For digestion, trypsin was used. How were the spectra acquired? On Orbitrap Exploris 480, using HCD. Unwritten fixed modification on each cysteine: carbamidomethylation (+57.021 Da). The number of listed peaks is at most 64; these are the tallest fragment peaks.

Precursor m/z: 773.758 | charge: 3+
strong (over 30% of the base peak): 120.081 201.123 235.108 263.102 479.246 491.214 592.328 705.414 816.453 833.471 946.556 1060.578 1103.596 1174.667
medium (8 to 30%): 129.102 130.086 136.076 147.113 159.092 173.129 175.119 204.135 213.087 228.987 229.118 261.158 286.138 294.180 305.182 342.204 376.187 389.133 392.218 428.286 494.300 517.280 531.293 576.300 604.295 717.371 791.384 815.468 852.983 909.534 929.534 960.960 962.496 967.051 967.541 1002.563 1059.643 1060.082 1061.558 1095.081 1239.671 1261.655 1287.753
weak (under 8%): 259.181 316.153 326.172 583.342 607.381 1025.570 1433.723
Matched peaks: imm. F (120.081) | y20++ (1103.596) | y19++ isotope (1060.578) | b2 (201.123) | a2 (173.129) | y1-H2O (129.102) | y1 (147.113) | y19++ (1060.082) | y3++ (204.135) | y2 (294.180) | y18++ (1002.563) | y16++ (909.534) | y15++ (852.983) | y4 (494.300) | b15-H2O++ (791.384) | y1-NH3 (130.086) | y20-NH3++ (1095.081) | y17++ (967.051) | internal-SDAD (389.133) | b3 (316.153) | y5 (607.381)
Sequences that fit:
- ISDADINSIRDLANTILSLFK (99%)
Modifications: none
Specificity: one end was not made by the enzyme